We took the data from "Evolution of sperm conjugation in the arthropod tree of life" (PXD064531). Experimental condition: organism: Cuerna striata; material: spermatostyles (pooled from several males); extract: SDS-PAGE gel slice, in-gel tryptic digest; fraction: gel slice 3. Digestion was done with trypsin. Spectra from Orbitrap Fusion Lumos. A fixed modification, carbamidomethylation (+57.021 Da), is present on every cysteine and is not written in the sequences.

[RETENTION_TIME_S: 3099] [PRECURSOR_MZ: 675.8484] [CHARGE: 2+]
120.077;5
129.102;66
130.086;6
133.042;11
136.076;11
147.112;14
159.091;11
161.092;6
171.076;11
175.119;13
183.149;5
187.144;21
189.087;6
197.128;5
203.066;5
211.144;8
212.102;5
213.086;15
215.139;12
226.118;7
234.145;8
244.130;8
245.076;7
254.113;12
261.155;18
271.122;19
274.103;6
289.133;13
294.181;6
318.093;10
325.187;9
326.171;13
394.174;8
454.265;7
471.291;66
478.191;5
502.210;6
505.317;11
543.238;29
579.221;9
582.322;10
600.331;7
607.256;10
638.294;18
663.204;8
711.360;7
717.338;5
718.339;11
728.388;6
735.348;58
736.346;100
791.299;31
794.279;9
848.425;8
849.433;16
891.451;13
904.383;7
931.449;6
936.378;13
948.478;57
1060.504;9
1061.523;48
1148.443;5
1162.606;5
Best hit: TSTIGYQEPLNK (99%)
Modifications: none
Molecular formula: C59H95N15O21
Theoretical neutral mass: 1349.6827 Da
Intensity explained: 35%
Bonds covered: 8 of 11
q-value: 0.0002
Neutral mass: 1349.682 Da
Order not fixed by the main ion series: T1-S2, T3-I4, P9-L10
Ions assigned: 471.291 [y4], 129.102 [y1-H2O], 948.478 [y8], 261.155 [y2], 147.112 [y1], 891.451 [y7], 136.076 [imm(Y)], 171.076 [b2-H2O], 582.322 [y5-H2O], 325.187 [int PLN], 244.130 [y2-NH3], 600.331 [y5], 454.265 [y4-NH3], 711.360 [y6-NH3], 728.388 [y6], 189.087 [b2], 931.449 [y8-NH3], 130.086 [y1-NH3], 161.092 [a2], 478.191 [int GYQE], 1162.606 [y10]
Looks chimeric with: CKPDIPPFCSK (2+), giving 234.145 [y2], 289.133 [b2], 394.174 [y3], 638.294 [y5], 735.348 [y6], 848.425 [y7], 1060.504 [y9]